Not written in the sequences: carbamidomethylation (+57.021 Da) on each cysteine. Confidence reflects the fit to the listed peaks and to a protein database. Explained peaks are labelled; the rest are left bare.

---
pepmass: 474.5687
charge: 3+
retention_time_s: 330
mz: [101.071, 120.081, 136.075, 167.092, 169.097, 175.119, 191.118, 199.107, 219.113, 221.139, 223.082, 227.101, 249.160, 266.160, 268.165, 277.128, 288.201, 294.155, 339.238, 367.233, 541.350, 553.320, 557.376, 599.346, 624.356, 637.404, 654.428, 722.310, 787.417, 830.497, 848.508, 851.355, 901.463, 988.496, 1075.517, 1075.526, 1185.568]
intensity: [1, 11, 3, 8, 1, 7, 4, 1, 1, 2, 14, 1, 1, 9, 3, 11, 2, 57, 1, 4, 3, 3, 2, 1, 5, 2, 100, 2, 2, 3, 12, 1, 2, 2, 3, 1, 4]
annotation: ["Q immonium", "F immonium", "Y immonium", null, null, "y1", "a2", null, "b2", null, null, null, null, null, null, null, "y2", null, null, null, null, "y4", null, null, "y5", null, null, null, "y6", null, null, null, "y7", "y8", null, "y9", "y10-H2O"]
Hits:
1) FAQSSNYAQHLR, probability 99%
PTMs: none
Calculated monoisotopic mass: 1420.6848 Da
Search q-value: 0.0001
Order taken from the database: F1-A2, Q9-H10

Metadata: Digestion of the proteins employed trypsin. Measured on Orbitrap Fusion Lumos.